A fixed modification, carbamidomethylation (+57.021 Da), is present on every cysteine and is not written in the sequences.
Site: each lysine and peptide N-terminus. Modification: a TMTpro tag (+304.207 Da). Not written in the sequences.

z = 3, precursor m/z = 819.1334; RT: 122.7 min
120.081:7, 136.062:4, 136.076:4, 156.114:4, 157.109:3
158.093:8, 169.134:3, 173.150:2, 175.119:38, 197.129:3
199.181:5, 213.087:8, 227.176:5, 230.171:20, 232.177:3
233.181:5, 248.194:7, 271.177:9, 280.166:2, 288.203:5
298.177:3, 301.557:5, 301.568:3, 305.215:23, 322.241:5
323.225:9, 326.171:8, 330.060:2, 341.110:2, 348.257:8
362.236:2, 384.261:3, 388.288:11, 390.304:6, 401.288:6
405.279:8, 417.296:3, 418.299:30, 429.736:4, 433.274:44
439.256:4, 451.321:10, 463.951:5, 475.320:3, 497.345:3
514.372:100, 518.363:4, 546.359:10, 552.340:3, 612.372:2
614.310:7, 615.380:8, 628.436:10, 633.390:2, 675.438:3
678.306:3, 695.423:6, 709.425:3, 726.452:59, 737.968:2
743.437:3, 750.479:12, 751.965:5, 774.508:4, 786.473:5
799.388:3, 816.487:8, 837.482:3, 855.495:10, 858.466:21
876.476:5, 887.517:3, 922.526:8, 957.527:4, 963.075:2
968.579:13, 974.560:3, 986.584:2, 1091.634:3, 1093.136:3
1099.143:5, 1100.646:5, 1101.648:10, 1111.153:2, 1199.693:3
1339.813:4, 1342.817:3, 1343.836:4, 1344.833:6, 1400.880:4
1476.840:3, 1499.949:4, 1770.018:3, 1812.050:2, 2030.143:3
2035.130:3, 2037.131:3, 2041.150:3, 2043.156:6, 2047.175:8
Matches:
1) QIS[Phospho]QDVKLEPDILLR | firm, 99%
Modified residues: phosphorylation on S3; Precursor error: +1.6 ppm; Intensity explained: 62%; Bond coverage: 11 of 14; Neutral mass: 2454.378 Da; Residues the ladder does not order: S3-D5, P10-D11
Annotation: 514.37 = y4, 726.45 = y6, 433.27 = b1, 175.12 = y1, 305.22 = intact tag, 858.47 = b5-H3PO4, 968.58 = y8, 750.48 = y10++, 855.50 = y7, 546.36 = b2, 271.18 = y2-NH3, 213.09 = internal-PD, 816.49 = b9-H3PO4++, 405.28 = a1, 922.53 = b11-H3PO4++, 158.09 = y1-NH3, 326.17 = internal-PDI, 615.38 = b3-H3PO4, 695.42 = b7-H3PO4++, 401.29 = y3, 227.18 = internal-IL, 751.97 = b8-H3PO4++, 786.47 = prec-H3PO4+++, 288.20 = y2, 199.18 = internal-IL-CO, 774.51 = internal-VKLE, 518.36 = a2, 439.26 = internal-PDIL, 957.53 = b6-H3PO4, 1400.88 = y9, 1499.95 = y10, 157.11 = y1-H2O, 384.26 = y3-NH3, 837.48 = y7-H2O, 497.35 = y4-NH3, 552.34 = internal-PDILL, 675.44 = internal-KLE, 743.44 = b4-H3PO4, 709.43 = y6-NH3, 963.08 = y14-H3PO4++, 612.37 = y5-NH3, 1812.05 = y13-H3PO4

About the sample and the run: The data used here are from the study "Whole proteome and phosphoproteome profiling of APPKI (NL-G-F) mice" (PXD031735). The sample analysed here came from Mus musculus. Recorded for this sample: material: brain. The enzyme used for digestion was trypsin. The measurements used Q Exactive HF as the mass spectrometer and HCD for fragmentation.